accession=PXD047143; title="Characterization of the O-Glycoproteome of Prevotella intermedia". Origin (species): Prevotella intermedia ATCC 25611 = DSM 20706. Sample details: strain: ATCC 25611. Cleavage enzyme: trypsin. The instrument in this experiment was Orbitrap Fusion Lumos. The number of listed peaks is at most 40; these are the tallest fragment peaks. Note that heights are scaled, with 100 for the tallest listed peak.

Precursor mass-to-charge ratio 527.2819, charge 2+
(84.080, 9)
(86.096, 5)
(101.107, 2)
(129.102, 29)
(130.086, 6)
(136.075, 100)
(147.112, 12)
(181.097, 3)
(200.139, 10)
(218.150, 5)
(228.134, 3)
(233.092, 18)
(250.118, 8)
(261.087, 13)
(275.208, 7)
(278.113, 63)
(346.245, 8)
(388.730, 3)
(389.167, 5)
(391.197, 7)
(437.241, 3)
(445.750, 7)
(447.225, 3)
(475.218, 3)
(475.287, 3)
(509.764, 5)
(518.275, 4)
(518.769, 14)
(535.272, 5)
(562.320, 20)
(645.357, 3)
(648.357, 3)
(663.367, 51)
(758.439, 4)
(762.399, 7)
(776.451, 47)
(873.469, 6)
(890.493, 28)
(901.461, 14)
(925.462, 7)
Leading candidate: not identified